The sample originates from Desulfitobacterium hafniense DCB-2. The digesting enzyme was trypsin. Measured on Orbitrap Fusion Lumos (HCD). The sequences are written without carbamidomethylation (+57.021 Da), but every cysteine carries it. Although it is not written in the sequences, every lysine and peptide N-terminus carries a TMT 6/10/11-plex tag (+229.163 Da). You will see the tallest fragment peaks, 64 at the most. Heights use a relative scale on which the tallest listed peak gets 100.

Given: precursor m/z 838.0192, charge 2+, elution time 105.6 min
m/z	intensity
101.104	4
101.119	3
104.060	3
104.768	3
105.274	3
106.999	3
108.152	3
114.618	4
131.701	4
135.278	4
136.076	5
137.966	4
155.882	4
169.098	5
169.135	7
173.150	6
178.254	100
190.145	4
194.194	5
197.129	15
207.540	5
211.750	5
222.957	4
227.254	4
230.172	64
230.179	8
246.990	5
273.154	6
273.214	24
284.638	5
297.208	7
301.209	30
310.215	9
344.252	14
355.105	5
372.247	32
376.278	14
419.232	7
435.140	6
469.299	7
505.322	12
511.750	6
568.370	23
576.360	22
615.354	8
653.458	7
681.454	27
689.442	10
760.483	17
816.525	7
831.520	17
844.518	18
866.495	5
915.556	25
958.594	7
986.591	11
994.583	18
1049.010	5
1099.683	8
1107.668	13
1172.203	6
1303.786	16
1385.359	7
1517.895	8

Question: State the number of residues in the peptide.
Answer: Length: 12 residues.

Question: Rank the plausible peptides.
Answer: AAPVLYAALAEK
Conf.: confident, 99%
Could also be: n/a

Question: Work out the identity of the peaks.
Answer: Imm-Y (136.076), internal-AP (169.098), internal-PV-CO (169.135), internal-PV (197.129), tag ion (230.172), a1 (273.214), b1 (301.209), internal-PVL (310.215), a2 (344.252), b2 (372.247), y1 (376.278), internal-LYAA (419.232), b3 (469.299), y2 (505.322), b4 (568.370), y3 (576.360), internal-PVLYAA (615.354), a5 (653.458), b5 (681.454), y4 (689.442), y5 (760.483), a6 (816.525), y6 (831.520), b6 (844.518), b7 (915.556), a8 (958.594), b8 (986.591), y7 (994.583), b9 (1099.683), y8 (1107.668), y10 (1303.786)